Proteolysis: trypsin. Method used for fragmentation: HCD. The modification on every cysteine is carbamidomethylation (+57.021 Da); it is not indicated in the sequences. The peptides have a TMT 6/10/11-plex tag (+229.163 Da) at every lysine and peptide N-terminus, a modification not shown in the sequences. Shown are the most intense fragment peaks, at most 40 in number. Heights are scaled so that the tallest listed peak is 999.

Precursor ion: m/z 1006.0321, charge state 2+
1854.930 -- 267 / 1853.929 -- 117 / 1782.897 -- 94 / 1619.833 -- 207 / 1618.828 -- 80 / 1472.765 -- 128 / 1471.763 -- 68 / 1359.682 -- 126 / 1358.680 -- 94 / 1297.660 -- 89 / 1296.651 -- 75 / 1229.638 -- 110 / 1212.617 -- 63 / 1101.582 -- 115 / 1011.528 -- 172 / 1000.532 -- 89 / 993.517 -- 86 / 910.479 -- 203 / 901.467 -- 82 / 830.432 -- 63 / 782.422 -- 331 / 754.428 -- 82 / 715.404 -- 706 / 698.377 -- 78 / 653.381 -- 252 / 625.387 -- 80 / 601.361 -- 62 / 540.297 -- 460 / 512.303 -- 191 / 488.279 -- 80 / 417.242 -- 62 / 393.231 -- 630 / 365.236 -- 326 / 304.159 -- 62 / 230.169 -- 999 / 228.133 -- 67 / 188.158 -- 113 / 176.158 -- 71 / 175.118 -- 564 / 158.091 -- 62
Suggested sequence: YFLEQTVADNLALER
Estimated probability: 99%
PTMs: only the fixed ones | Formula: C88[13C]4H144N21[15N]O28 | Theoretical neutral mass: 2010.0625 Da | Error: -6.4 ppm | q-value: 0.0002 | Neutral mass: 2010.050 Da
Peak identities: 230.169 -> intact tag | 715.404 -> y6 | 393.231 -> b1 | 175.118 -> y1 | 540.297 -> b2 | 782.422 -> b4 | 365.236 -> a1 | 653.381 -> b3 | 910.479 -> b5 | 512.303 -> a2 | 1011.528 -> b6 | 1359.682 -> y12 13C | 1101.582 -> y10 | 1229.638 -> y11 | 1358.680 -> y12 | 1000.532 -> y9 | 1297.660 -> b9 13C | 993.517 -> b6-H2O | 754.428 -> a4 | 901.467 -> y8 | 1618.828 -> y14 | 625.387 -> a3 | 488.279 -> y4 | 698.377 -> y6-NH3 | 1296.651 -> b9 | 1471.763 -> y13 | 228.133 -> internal NL | 1212.617 -> y11-NH3 | 830.432 -> y7 | 304.159 -> y2 | 601.361 -> y5 | 158.091 -> y1-NH3 | 417.242 -> y3